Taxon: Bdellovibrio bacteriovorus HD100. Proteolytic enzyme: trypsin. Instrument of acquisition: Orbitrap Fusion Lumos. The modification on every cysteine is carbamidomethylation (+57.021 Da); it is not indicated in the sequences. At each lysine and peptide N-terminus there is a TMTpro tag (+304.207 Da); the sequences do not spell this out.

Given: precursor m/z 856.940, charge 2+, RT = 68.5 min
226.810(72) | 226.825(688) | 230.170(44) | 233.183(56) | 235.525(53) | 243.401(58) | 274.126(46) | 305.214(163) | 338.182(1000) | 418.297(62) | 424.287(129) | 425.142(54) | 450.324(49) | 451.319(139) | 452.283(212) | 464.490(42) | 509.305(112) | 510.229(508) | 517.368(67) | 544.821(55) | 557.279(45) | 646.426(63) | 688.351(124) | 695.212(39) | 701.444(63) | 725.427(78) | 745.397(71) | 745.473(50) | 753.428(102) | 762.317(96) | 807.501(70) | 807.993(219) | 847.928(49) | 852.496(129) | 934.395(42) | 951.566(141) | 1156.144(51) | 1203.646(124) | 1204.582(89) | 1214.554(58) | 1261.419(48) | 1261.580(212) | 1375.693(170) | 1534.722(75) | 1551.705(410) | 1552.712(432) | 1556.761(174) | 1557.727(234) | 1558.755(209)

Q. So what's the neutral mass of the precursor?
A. 1711.865 Da, which is the difference m/z − 1.00728 multiplied by 2.

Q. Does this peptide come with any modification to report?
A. No.

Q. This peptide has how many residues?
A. 12 residues in total.

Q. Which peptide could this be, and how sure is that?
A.
1) FGPFVVHDGDYR, firm, 99%

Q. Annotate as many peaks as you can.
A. intact tag = 305.214, y2 = 338.182, a1 = 424.287, internal-HDGD = 425.142, b1 = 452.283, b2 = 509.305, y4 = 510.229, b7 2+ = 544.821, b10 2+ = 688.351, a4 = 725.427, b4 = 753.428, y6 = 762.317, precursor-H2O 2+ = 847.928, b5 = 852.496, b6 = 951.566, b8 = 1203.646, y10 = 1204.582, y11 = 1261.580, b10 = 1375.693

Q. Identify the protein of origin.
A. DNA topoisomerase 1 (topA, Q6MP96), residues 750 to 761.